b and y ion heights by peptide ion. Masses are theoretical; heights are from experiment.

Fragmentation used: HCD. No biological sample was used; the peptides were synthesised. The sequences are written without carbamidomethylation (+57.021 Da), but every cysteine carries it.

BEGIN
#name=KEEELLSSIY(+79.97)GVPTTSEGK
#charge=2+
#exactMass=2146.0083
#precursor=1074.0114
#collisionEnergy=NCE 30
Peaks
mass_to_charge = 147.11 | I = 1 | assignment = y1
mass_to_charge = 204.13 | I = 11 | assignment = y2
mass_to_charge = 258.14 | I = 2 | assignment = b2
mass_to_charge = 333.18 | I = 4 | assignment = y3
mass_to_charge = 387.19 | I = 5 | assignment = b3
mass_to_charge = 420.21 | I = 13 | assignment = y4
mass_to_charge = 516.23 | I = 9 | assignment = b4
mass_to_charge = 521.26 | I = 12 | assignment = y5
mass_to_charge = 622.30 | I = 3 | assignment = y6
mass_to_charge = 629.31 | I = 12 | assignment = b5
mass_to_charge = 719.36 | I = 100 | assignment = y7
mass_to_charge = 742.40 | I = 23 | assignment = b6
mass_to_charge = 818.43 | I = 4 | assignment = y8
mass_to_charge = 829.43 | I = 10 | assignment = b7
mass_to_charge = 875.45 | I = 12 | assignment = y9
mass_to_charge = 916.46 | I = 5 | assignment = b8
mass_to_charge = 1029.55 | I = 7 | assignment = b9
mass_to_charge = 1118.48 | I = 13 | assignment = y10
mass_to_charge = 1231.56 | I = 6 | assignment = y11
mass_to_charge = 1272.58 | I = 4 | assignment = b10
mass_to_charge = 1318.59 | I = 9 | assignment = y12
mass_to_charge = 1329.60 | I = 3 | assignment = b11
mass_to_charge = 1405.62 | I = 14 | assignment = y13
mass_to_charge = 1428.67 | I = 18 | assignment = b12
mass_to_charge = 1518.71 | I = 6 | assignment = y14
END

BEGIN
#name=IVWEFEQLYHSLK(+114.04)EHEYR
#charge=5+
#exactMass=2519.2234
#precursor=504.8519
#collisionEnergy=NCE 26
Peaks
mass_to_charge = 175.12 | I = 1 | assignment = y1
mass_to_charge = 213.16 | I = 23 | assignment = b2
mass_to_charge = 302.65 | I = 3 | assignment = y4^2+
mass_to_charge = 338.18 | I = 12 | assignment = y2
mass_to_charge = 399.24 | I = 22 | assignment = b3
mass_to_charge = 438.22 | I = 19 | assignment = y9^3+
mass_to_charge = 467.22 | I = 4 | assignment = y3
mass_to_charge = 488.24 | I = 5 | assignment = y6^2+
mass_to_charge = 492.57 | I = 39 | assignment = y10^3+
mass_to_charge = 528.28 | I = 66 | assignment = b4
mass_to_charge = 530.27 | I = 75 | assignment = y11^3+
mass_to_charge = 544.78 | I = 3 | assignment = y7^2+
mass_to_charge = 572.95 | I = 100 | assignment = y12^3+
mass_to_charge = 588.29 | I = 25 | assignment = y8^2+
mass_to_charge = 604.28 | I = 65 | assignment = y4
mass_to_charge = 615.97 | I = 71 | assignment = y13^3+
mass_to_charge = 656.82 | I = 29 | assignment = y9^2+
mass_to_charge = 664.99 | I = 46 | assignment = y14^3+
mass_to_charge = 675.35 | I = 19 | assignment = b5
mass_to_charge = 708.00 | I = 17 | assignment = y15^3+
mass_to_charge = 733.33 | I = 4 | assignment = y5
mass_to_charge = 738.35 | I = 24 | assignment = y10^2+
mass_to_charge = 770.03 | I = 3 | assignment = y16^3+
mass_to_charge = 794.90 | I = 12 | assignment = y11^2+
mass_to_charge = 804.39 | I = 5 | assignment = b6
mass_to_charge = 858.93 | I = 3 | assignment = y12^2+
mass_to_charge = 923.45 | I = 3 | assignment = y13^2+
mass_to_charge = 932.45 | I = 2 | assignment = b7
mass_to_charge = 975.46 | I = 1 | assignment = y6
mass_to_charge = 1175.58 | I = 2 | assignment = y8
END

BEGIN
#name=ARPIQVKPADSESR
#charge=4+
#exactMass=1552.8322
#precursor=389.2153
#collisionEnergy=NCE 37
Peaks
mass_to_charge = 175.12 | I = 36 | assignment = y1
mass_to_charge = 228.15 | I = 32 | assignment = b2
mass_to_charge = 262.15 | I = 100 | assignment = y2
mass_to_charge = 283.67 | I = 3 | assignment = b5^2+
mass_to_charge = 325.20 | I = 11 | assignment = b3
mass_to_charge = 381.17 | I = 9 | assignment = y7^2+
mass_to_charge = 391.19 | I = 25 | assignment = y3
mass_to_charge = 438.28 | I = 39 | assignment = b4
mass_to_charge = 445.78 | I = 5 | assignment = b8^2+
mass_to_charge = 478.23 | I = 32 | assignment = y4
mass_to_charge = 566.34 | I = 23 | assignment = b5
mass_to_charge = 593.25 | I = 9 | assignment = y5
mass_to_charge = 664.29 | I = 12 | assignment = y6
mass_to_charge = 665.41 | I = 15 | assignment = b6
mass_to_charge = 761.34 | I = 50 | assignment = y7
mass_to_charge = 793.50 | I = 15 | assignment = b7
END

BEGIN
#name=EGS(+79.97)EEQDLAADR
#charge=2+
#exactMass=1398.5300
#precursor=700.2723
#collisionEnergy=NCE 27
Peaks
mass_to_charge = 175.12 | I = 16 | assignment = y1
mass_to_charge = 187.07 | I = 2 | assignment = b2
mass_to_charge = 290.15 | I = 28 | assignment = y2
mass_to_charge = 354.07 | I = 3 | assignment = b3
mass_to_charge = 361.18 | I = 73 | assignment = y3
mass_to_charge = 394.70 | I = 2 | assignment = y7^2+
mass_to_charge = 432.22 | I = 100 | assignment = y4
mass_to_charge = 459.22 | I = 2 | assignment = y8^2+
mass_to_charge = 483.11 | I = 2 | assignment = b4
mass_to_charge = 545.30 | I = 48 | assignment = y5
mass_to_charge = 612.15 | I = 3 | assignment = b5
mass_to_charge = 660.33 | I = 78 | assignment = y6
mass_to_charge = 788.39 | I = 87 | assignment = y7
mass_to_charge = 855.24 | I = 3 | assignment = b7
mass_to_charge = 917.43 | I = 46 | assignment = y8
mass_to_charge = 968.32 | I = 1 | assignment = b8
mass_to_charge = 1046.47 | I = 10 | assignment = y9
mass_to_charge = 1110.40 | I = 1 | assignment = b10
mass_to_charge = 1213.47 | I = 2 | assignment = y10
END

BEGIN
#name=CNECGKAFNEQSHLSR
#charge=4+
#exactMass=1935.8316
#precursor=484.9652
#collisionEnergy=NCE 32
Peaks
mass_to_charge = 175.12 | I = 32 | assignment = y1
mass_to_charge = 256.65 | I = 36 | assignment = y4^2+
mass_to_charge = 262.15 | I = 44 | assignment = y2
mass_to_charge = 275.08 | I = 25 | assignment = b2
mass_to_charge = 300.17 | I = 25 | assignment = y5^2+
mass_to_charge = 364.20 | I = 8 | assignment = y6^2+
mass_to_charge = 375.24 | I = 76 | assignment = y3
mass_to_charge = 404.12 | I = 24 | assignment = b3
mass_to_charge = 428.72 | I = 20 | assignment = y7^2+
mass_to_charge = 439.56 | I = 9 | assignment = y11^3+
mass_to_charge = 458.57 | I = 35 | assignment = y12^3+
mass_to_charge = 485.74 | I = 75 | assignment = y8^2+
mass_to_charge = 511.91 | I = 78 | assignment = y13^3+
mass_to_charge = 512.29 | I = 44 | assignment = y4
mass_to_charge = 554.93 | I = 24 | assignment = y14^3+
mass_to_charge = 559.27 | I = 67 | assignment = y9^2+
mass_to_charge = 592.94 | I = 28 | assignment = y15^3+
mass_to_charge = 594.79 | I = 92 | assignment = y10^2+
mass_to_charge = 599.33 | I = 100 | assignment = y5
mass_to_charge = 658.84 | I = 15 | assignment = y11^2+
mass_to_charge = 687.35 | I = 34 | assignment = y12^2+
mass_to_charge = 727.38 | I = 47 | assignment = y6
mass_to_charge = 767.36 | I = 29 | assignment = y13^2+
mass_to_charge = 856.43 | I = 22 | assignment = y7
mass_to_charge = 970.47 | I = 25 | assignment = y8
mass_to_charge = 1117.54 | I = 8 | assignment = y9
END

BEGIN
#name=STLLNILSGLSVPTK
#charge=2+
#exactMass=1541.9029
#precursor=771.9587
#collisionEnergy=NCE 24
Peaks
mass_to_charge = 147.11 | I = 3 | assignment = y1
mass_to_charge = 189.09 | I = 5 | assignment = b2
mass_to_charge = 248.16 | I = 3 | assignment = y2
mass_to_charge = 302.17 | I = 30 | assignment = b3
mass_to_charge = 345.21 | I = 100 | assignment = y3
mass_to_charge = 415.26 | I = 16 | assignment = b4
mass_to_charge = 444.28 | I = 17 | assignment = y4
mass_to_charge = 529.30 | I = 14 | assignment = b5
mass_to_charge = 531.31 | I = 16 | assignment = y5
mass_to_charge = 621.38 | I = 2 | assignment = y12^2+
mass_to_charge = 642.38 | I = 26 | assignment = b6
mass_to_charge = 644.40 | I = 5 | assignment = y6
mass_to_charge = 677.92 | I = 3 | assignment = y13^2+
mass_to_charge = 701.42 | I = 29 | assignment = y7
mass_to_charge = 755.47 | I = 7 | assignment = b7
mass_to_charge = 788.45 | I = 49 | assignment = y8
mass_to_charge = 842.50 | I = 4 | assignment = b8
mass_to_charge = 899.52 | I = 3 | assignment = b9
mass_to_charge = 901.54 | I = 73 | assignment = y9
mass_to_charge = 1012.60 | I = 7 | assignment = b10
mass_to_charge = 1014.62 | I = 20 | assignment = y10
mass_to_charge = 1099.64 | I = 3 | assignment = b11
mass_to_charge = 1128.66 | I = 43 | assignment = y11
mass_to_charge = 1198.70 | I = 2 | assignment = b12
mass_to_charge = 1241.75 | I = 12 | assignment = y12
mass_to_charge = 1354.83 | I = 2 | assignment = y13
END

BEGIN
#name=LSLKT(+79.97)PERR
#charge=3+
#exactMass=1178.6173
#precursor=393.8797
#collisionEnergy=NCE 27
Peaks
mass_to_charge = 166.11 | I = 10 | assignment = y2^2+
mass_to_charge = 175.12 | I = 28 | assignment = y1
mass_to_charge = 201.12 | I = 21 | assignment = b2
mass_to_charge = 279.16 | I = 89 | assignment = y4^2+
mass_to_charge = 312.16 | I = 2 | assignment = b5^2+
mass_to_charge = 331.22 | I = 11 | assignment = y2
mass_to_charge = 369.67 | I = 5 | assignment = y5^2+
mass_to_charge = 433.72 | I = 22 | assignment = y6^2+
mass_to_charge = 490.26 | I = 41 | assignment = y7^2+
mass_to_charge = 533.77 | I = 100 | assignment = y8^2+
mass_to_charge = 557.32 | I = 31 | assignment = y4
mass_to_charge = 623.32 | I = 6 | assignment = b5
mass_to_charge = 738.33 | I = 4 | assignment = y5
END

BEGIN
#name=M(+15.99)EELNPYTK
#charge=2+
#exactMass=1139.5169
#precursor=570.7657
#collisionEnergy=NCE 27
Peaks
mass_to_charge = 147.11 | I = 17 | assignment = y1
mass_to_charge = 248.16 | I = 38 | assignment = y2
mass_to_charge = 277.09 | I = 47 | assignment = b2
mass_to_charge = 406.13 | I = 45 | assignment = b3
mass_to_charge = 411.22 | I = 7 | assignment = y3
mass_to_charge = 508.28 | I = 100 | assignment = y4
mass_to_charge = 519.21 | I = 15 | assignment = b4
mass_to_charge = 622.32 | I = 53 | assignment = y5
mass_to_charge = 633.25 | I = 23 | assignment = b5
mass_to_charge = 730.31 | I = 4 | assignment = b6
mass_to_charge = 735.40 | I = 59 | assignment = y6
mass_to_charge = 864.45 | I = 73 | assignment = y7
mass_to_charge = 893.37 | I = 4 | assignment = b7
mass_to_charge = 993.49 | I = 23 | assignment = y8
END

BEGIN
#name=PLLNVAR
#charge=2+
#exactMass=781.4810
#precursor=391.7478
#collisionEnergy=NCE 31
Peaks
mass_to_charge = 175.12 | I = 14 | assignment = y1
mass_to_charge = 211.14 | I = 28 | assignment = b2
mass_to_charge = 246.16 | I = 3 | assignment = y2
mass_to_charge = 324.23 | I = 2 | assignment = b3
mass_to_charge = 345.22 | I = 6 | assignment = y3
mass_to_charge = 438.27 | I = 1 | assignment = b4
mass_to_charge = 459.27 | I = 31 | assignment = y4
mass_to_charge = 572.35 | I = 100 | assignment = y5
mass_to_charge = 685.44 | I = 60 | assignment = y6
END

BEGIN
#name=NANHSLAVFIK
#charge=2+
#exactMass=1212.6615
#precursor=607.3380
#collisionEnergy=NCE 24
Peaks
mass_to_charge = 147.11 | I = 70 | assignment = y1
mass_to_charge = 186.09 | I = 35 | assignment = b2
mass_to_charge = 260.20 | I = 47 | assignment = y2
mass_to_charge = 300.13 | I = 12 | assignment = b3
mass_to_charge = 404.21 | I = 10 | assignment = b8^2+
mass_to_charge = 407.27 | I = 53 | assignment = y3
mass_to_charge = 437.19 | I = 34 | assignment = b4
mass_to_charge = 457.78 | I = 25 | assignment = y8^2+
mass_to_charge = 477.74 | I = 21 | assignment = b9^2+
mass_to_charge = 506.33 | I = 8 | assignment = y4
mass_to_charge = 514.80 | I = 100 | assignment = y9^2+
mass_to_charge = 524.22 | I = 17 | assignment = b5
mass_to_charge = 534.29 | I = 7 | assignment = b10^2+
mass_to_charge = 550.32 | I = 40 | assignment = y10^2+
mass_to_charge = 577.37 | I = 16 | assignment = y5
mass_to_charge = 637.31 | I = 14 | assignment = b6
mass_to_charge = 690.45 | I = 20 | assignment = y6
mass_to_charge = 708.34 | I = 26 | assignment = b7
mass_to_charge = 777.49 | I = 67 | assignment = y7
mass_to_charge = 807.41 | I = 70 | assignment = b8
mass_to_charge = 914.55 | I = 44 | assignment = y8
mass_to_charge = 954.48 | I = 72 | assignment = b9
mass_to_charge = 1028.59 | I = 21 | assignment = y9
mass_to_charge = 1067.56 | I = 39 | assignment = b10
END

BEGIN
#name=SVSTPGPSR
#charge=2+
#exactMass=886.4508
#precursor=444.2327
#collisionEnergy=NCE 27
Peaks
mass_to_charge = 175.12 | I = 22 | assignment = y1
mass_to_charge = 187.11 | I = 30 | assignment = b2
mass_to_charge = 257.14 | I = 23 | assignment = y5^2+
mass_to_charge = 274.14 | I = 8 | assignment = b3
mass_to_charge = 307.67 | I = 4 | assignment = y6^2+
mass_to_charge = 359.20 | I = 3 | assignment = y3
mass_to_charge = 416.23 | I = 6 | assignment = y4
mass_to_charge = 513.28 | I = 100 | assignment = y5
mass_to_charge = 614.33 | I = 12 | assignment = y6
mass_to_charge = 701.36 | I = 88 | assignment = y7
END